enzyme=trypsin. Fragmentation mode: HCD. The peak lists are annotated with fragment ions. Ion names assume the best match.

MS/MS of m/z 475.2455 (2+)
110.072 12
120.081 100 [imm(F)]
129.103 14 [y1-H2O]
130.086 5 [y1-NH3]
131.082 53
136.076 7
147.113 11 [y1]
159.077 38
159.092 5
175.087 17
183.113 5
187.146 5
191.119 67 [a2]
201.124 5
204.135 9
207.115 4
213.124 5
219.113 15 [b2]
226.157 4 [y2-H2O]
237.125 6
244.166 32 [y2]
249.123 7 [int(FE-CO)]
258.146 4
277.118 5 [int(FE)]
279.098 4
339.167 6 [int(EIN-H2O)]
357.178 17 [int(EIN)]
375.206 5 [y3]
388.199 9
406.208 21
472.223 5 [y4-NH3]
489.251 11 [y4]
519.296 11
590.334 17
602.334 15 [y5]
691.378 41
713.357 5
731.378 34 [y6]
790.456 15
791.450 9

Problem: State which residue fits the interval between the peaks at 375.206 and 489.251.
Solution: Observed difference: 114.045. Matching residue: asparagine (N). Residue mass: 114.043.

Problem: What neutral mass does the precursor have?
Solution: Multiplying (m/z − 1.00728) by 2 gives a neutral mass of 948.476 Da.

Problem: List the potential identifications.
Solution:
1. AFEINMPK (99%)

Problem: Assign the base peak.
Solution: The peak at m/z 120.081 comes from imm(F), that is, the immonium ion of phenylalanine.

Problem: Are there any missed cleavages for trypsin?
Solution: No missed sites.

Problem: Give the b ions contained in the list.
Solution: b2.